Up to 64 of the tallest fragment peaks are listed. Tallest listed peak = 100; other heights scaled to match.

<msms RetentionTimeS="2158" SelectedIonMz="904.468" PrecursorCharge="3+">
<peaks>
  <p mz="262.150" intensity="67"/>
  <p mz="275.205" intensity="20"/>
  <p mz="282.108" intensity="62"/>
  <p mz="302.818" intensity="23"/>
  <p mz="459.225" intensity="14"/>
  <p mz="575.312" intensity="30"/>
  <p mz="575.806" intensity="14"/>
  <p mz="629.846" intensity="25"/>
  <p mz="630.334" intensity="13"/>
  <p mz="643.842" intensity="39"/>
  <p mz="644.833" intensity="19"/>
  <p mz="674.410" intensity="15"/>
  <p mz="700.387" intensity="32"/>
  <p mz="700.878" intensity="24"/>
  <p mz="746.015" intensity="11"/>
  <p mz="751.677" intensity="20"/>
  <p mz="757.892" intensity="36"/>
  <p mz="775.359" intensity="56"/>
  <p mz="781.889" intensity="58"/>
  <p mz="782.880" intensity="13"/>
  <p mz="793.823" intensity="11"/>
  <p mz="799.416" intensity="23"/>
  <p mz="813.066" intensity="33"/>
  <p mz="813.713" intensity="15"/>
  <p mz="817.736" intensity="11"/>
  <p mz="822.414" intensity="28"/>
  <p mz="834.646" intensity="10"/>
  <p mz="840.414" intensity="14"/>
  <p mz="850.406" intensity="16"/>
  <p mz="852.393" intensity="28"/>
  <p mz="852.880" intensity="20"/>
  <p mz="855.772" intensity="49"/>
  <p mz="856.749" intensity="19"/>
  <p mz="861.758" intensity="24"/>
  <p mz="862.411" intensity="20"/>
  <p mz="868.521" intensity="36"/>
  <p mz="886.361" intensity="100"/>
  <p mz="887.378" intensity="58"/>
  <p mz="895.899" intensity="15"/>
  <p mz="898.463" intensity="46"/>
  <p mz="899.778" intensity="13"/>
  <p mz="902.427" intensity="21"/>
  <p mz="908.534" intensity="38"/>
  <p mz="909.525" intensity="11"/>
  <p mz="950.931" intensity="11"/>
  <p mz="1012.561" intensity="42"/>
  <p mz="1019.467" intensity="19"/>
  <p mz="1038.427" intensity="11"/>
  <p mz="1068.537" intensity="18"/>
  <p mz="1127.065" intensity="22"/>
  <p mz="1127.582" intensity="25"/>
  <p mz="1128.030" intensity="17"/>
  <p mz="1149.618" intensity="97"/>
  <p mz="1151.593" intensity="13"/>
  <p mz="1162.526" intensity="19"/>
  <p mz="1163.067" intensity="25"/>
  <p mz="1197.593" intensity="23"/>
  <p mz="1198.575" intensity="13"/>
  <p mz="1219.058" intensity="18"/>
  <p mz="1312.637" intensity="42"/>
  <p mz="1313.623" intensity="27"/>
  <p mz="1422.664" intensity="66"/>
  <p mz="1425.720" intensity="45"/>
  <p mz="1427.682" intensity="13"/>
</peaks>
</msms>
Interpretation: TSNRPLMVIHHLDEC(+57.02)PHSQALKK (very likely)
Modified residues: carbamidomethylation on C15
Bond coverage: 11 of 22
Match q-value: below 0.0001
Source protein: Anterior gradient protein 2 homolog (Agr2, O88312)
Protein positions: 67-89
Neutral mass: 2710.382 Da
Fragment matches:
y(2): 275.205
b(4): 459.225
b(10)^2: 575.312
b(11)^2: 643.842
y(6): 674.410
b(12)^2: 700.387
b(13)^2: 757.892
y(13)^2: 781.889
b(14)^2: 822.414
y(14)^2: 850.406
precursor-18^3: 898.463
b(15)^2: 902.427
y(8): 908.534
b(9): 1012.561
b(17)^2: 1019.467
y(9): 1068.537
y(19)^2: 1127.065
b(10): 1149.618
b(20)^2: 1162.526
y(10): 1197.593
y(11): 1312.637
y(12): 1425.720

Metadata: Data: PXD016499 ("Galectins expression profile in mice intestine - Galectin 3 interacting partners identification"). The origin of the sample is Mus musculus. Experimental condition: strain: C57BL/6; material: jejunum enterocytes. Proteins were subjected to digestion with trypsin. These are HCD spectra.